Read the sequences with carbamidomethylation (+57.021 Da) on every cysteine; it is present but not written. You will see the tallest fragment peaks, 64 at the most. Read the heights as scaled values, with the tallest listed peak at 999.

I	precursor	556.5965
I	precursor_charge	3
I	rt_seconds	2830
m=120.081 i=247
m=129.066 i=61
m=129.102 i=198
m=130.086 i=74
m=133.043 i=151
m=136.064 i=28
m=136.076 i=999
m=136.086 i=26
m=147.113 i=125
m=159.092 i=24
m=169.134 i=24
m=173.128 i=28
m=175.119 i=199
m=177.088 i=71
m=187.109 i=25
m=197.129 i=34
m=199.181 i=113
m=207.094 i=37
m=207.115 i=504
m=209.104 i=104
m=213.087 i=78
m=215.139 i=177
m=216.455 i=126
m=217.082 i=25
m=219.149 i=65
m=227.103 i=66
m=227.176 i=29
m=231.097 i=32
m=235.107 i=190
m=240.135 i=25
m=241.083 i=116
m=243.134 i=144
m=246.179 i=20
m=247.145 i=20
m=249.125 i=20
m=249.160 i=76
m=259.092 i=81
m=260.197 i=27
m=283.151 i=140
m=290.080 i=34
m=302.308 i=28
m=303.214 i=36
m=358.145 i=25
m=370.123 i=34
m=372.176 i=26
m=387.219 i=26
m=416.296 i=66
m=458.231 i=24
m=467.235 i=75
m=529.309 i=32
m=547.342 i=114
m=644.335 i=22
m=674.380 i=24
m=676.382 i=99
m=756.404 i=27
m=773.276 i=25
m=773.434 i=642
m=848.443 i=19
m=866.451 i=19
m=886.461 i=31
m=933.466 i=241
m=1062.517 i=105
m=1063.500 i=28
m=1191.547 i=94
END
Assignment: AYLEEECPEMLKR
How sure: confident
Modifications: only the fixed ones | Calculated monoisotopic mass: 1666.7695 Da | Mass error: -1.1 ppm | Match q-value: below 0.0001 | Source protein: Zinc-alpha-2-glycoprotein (Azgp1, Q64726) | Protein's organism: Mus musculus | Observed mass: 1666.768 Da | Order taken from the database: A1-Y2, L3-E4
Peak assignments: imm. Y 136.076; y6 773.434; a2 207.115; y7 933.466; y1 175.119; b2 235.107; int(LE-CO) 215.139; imm. C(cam) 133.043; int(LE) 243.134; int(EE-H2O) 241.083; y4 547.342; y8 1062.517; y5 676.382; y9 1191.547; int(EE) 259.092; y7^2 467.235; y3 416.296; int(PE) 227.103; y2 303.214; int(EC) 290.080; int(EE-CO) 231.097; y6-NH3 756.404; y6^2 387.219; int(LEE) 372.176; int(PEM) 358.145; y7-H2O^2 458.231

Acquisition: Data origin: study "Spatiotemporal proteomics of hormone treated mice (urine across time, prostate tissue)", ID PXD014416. Source species: Mus musculus. The sample: material: prostate; treatment: untreated; time: 8 weeks. Proteins were digested with trypsin. The instrument in this experiment was Q Exactive; ions were fragmented by HCD.